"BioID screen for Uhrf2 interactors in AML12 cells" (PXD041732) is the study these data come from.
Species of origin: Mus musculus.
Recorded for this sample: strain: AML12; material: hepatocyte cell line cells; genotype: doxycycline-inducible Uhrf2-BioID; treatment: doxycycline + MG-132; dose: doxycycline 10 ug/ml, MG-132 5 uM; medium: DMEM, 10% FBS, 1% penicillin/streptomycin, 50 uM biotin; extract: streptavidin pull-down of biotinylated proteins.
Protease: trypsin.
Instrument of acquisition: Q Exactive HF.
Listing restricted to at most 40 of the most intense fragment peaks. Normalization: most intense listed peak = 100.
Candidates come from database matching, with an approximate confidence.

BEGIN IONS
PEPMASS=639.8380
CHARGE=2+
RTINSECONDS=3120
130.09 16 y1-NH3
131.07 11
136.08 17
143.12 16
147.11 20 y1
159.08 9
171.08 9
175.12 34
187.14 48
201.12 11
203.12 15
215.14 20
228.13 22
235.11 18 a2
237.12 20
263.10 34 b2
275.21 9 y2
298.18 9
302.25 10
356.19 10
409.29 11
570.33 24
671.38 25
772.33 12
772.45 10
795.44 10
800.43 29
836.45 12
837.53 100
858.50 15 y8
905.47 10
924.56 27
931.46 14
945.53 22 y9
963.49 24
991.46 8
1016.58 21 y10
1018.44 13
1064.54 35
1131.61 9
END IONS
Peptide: FDASAENVGIKK (98%)
Calculated mass: 1277.6616 Da; Explained intensity: 20%; Bond coverage: 5 of 11; Protein: Proliferation marker protein Ki-67 (Mki67, E9PVX6); Neutral mass: 1277.661 Da; Order not shown by the fragments: F1-D2, A5-I10
Looks chimeric with: TLTYETPQGLR, charge 2, m/z 639.84; its peaks: 175.12 (y1); 215.14 (b2); 570.33 (y5); 671.38 (y6); 800.43 (y7); 963.49 (y8); 1064.54 (y9)